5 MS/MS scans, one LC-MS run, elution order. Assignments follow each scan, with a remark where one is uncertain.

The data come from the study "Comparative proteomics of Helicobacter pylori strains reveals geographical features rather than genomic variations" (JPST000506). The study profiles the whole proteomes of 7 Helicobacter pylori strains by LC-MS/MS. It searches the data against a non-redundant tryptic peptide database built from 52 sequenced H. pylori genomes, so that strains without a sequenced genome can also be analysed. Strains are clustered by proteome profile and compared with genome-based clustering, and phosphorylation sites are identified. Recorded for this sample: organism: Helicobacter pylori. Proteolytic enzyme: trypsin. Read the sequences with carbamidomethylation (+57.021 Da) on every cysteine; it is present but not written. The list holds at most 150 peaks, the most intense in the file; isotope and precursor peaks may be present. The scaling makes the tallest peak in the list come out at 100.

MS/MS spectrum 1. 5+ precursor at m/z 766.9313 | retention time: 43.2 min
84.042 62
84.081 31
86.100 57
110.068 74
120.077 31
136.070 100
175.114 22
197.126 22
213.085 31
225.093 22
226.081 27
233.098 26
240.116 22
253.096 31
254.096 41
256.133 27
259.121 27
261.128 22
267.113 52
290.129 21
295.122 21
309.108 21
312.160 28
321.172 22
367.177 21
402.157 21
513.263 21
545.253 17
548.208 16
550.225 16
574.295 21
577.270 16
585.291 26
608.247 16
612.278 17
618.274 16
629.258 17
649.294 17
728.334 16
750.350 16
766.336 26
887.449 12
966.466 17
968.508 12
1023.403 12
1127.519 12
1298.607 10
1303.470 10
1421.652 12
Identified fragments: -
What it could be: no reliable match
Observed mass: 3829.620 Da

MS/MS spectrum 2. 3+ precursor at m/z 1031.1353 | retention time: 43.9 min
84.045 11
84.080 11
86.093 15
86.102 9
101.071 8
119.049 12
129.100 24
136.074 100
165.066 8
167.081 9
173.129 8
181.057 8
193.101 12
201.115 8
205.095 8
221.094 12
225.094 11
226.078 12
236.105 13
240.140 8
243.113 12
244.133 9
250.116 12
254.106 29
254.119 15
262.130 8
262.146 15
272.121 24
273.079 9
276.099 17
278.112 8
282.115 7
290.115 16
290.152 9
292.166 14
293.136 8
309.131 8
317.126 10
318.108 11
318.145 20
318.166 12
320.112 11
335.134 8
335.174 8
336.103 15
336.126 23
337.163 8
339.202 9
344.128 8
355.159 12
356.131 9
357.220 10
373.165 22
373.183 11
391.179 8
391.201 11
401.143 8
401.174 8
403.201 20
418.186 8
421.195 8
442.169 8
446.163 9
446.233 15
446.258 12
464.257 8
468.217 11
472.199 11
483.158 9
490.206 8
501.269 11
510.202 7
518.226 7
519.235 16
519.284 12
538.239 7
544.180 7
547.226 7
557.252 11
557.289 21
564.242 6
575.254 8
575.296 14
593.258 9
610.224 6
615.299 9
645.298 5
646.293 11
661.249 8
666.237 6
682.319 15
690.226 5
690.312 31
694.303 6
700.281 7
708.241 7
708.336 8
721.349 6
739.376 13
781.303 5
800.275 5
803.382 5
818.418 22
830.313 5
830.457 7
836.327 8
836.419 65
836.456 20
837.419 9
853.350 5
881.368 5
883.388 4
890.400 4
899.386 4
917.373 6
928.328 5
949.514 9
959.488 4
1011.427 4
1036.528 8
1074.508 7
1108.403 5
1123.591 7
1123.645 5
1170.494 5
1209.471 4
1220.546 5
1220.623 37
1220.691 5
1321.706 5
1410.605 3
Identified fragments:
262.146	y2 +DK
391.179	y3 +E
519.284	y4 +K
739.376	y6 +GY
836.419	y7 +P
949.514	y8 +L
1036.528	y9 +S
1123.591	y10 +S
1220.623	y11 +P
336.126	b3 +DGY
483.158	b4 +M(+15.99)
1108.403	b9
244.133	y2-H2O
373.165	y3-H2O
501.269	y4-H2O
721.349	y6-H2O
818.418	y7-H2O
318.108	b3-H2O
708.241	b6-NH3
928.328	b8-NH3
318.145	internal-PGY
690.312	internal-PGYKED
84.045	imm E-H2O
84.080	imm K-NH3
86.093	imm L/I
101.071	imm Q
136.074	imm Y
837.419	y7 iso1
What it could be: {"DGYM(+15.99)QNGYYGSLQNYTPSSLPGYKEDK": "highly likely, 90%"}
Formula: C136H195N33O48S
Intensity explained: 34%
Observed mass: 3090.384 Da

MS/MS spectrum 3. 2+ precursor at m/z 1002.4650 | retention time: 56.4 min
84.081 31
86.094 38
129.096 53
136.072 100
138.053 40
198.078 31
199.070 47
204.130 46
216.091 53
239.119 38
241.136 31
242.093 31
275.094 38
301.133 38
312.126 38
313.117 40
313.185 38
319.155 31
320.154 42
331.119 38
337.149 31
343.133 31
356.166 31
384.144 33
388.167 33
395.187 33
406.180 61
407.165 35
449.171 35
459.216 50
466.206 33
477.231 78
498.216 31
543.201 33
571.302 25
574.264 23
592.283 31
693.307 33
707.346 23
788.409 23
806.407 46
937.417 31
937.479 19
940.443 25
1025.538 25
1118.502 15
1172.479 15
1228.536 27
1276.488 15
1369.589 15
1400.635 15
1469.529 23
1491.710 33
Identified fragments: -
What it could be: unidentified
Observed mass: 2002.915 Da

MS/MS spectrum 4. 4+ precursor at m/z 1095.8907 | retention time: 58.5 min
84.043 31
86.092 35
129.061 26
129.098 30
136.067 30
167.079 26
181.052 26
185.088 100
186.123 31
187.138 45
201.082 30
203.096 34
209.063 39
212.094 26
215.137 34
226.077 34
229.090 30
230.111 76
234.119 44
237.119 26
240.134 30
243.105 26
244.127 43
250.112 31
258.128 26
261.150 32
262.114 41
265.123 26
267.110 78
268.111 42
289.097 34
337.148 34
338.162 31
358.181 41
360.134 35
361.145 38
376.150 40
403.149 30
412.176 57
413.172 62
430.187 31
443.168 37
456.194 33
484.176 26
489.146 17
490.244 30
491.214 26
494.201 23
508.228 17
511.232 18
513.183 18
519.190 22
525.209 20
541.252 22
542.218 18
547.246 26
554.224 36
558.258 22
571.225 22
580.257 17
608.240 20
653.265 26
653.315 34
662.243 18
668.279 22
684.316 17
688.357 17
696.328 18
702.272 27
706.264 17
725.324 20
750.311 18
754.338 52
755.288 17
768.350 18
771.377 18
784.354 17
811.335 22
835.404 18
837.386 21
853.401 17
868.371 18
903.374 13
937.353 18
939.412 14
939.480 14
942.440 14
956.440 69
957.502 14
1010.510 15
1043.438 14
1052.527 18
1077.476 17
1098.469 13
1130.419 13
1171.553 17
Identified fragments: -
What it could be: unknown
Observed mass: 4379.534 Da

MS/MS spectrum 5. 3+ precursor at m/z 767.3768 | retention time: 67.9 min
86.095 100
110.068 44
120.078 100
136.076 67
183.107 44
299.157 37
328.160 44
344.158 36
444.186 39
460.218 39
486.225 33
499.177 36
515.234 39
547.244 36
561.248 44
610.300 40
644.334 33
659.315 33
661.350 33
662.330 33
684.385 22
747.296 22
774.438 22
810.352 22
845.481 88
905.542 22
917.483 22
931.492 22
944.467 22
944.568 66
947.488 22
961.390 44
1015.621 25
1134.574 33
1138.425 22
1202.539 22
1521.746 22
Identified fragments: -
What it could be: no confident match
Observed mass: 2299.109 Da